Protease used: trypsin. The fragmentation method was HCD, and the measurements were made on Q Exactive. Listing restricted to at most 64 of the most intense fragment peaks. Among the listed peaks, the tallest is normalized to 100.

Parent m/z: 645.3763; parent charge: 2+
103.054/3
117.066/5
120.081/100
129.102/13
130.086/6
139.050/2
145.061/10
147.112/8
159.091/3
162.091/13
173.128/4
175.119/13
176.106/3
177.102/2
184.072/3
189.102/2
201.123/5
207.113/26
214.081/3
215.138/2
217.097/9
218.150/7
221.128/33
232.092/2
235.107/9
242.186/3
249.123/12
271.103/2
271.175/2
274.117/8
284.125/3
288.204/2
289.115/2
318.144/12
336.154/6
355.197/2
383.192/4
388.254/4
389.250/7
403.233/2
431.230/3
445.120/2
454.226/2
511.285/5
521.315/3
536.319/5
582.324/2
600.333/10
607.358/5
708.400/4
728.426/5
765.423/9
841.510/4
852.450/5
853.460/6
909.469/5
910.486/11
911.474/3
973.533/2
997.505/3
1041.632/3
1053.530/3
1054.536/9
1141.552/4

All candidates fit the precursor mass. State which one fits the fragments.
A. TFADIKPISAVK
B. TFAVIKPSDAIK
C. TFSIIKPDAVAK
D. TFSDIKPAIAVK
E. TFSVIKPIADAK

C (TFSIIKPDAVAK). The number of matched b and y ions is 5 for A, 4 for B, 11 for C, 6 for D and 6 for E.

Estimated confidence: 0.99
Peaks accounted for:
F immonium: 120.08
a2: 221.13
int FS-28: 207.11
y1-18: 129.10
b2: 249.12
b3-18: 318.14
y6: 600.33
int FS: 235.11
int FS-18: 217.10
y1: 147.11
y2: 218.15
y1-17: 130.09
b3: 336.15
y7: 728.43
y2-17: 201.12
y8: 841.51
int PDAV: 383.19
y4: 388.25
int PDA: 284.13
b4-18: 431.23
int IK: 242.19
y10^2: 521.32
y10: 1041.63
int PDAVA: 454.23
y6-18: 582.32
b9: 973.53